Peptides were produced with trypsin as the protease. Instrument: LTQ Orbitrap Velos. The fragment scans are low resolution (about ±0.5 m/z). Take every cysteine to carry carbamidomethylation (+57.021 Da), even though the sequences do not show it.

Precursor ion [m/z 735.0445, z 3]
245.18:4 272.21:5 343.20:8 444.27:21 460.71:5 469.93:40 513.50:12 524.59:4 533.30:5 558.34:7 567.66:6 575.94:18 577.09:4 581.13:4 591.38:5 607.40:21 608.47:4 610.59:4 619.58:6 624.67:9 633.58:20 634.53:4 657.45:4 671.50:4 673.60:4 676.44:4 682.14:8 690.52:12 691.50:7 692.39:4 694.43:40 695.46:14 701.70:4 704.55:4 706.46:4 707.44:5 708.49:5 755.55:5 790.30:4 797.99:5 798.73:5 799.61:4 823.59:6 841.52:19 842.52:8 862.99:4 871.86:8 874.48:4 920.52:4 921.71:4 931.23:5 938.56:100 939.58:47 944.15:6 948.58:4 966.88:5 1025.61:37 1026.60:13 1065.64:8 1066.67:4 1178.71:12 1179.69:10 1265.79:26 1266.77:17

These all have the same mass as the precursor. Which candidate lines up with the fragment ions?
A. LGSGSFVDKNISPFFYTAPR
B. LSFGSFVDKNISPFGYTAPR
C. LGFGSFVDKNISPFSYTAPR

Answer: C, LGFGSFVDKNISPFSYTAPR.

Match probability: 99%
Explained peaks: y2 = 272.21, y3 = 343.20, y4 or b5-18 = 444.27, y8^2 = 469.93, y9^2 = 513.50, b10^2 = 533.30, b6-18 = 591.38, y5 = 607.40, y5 M+1 = 608.47, b12-18^2 = 624.67, b12^2 = 633.58, y6-18 = 676.44, b7-18 = 690.52, b7-18 M+1 = 691.50, y6 = 694.43, y6 M+1 = 695.46, b7 = 708.49, b14^2 = 755.55, y14^2 = 797.99, y7 = 841.52, y7 M+1 = 842.52, y15^2 or b16-18^2 = 871.86, y8-18 = 920.52, b17^2 = 931.23, y8 = 938.56, y8 M+1 = 939.58, y9 = 1025.61, y9 M+1 = 1026.60, b10 = 1065.64, b10 M+1 = 1066.67, b11 = 1178.71, b11 M+1 = 1179.69, b12 = 1265.79, b12 M+1 = 1266.77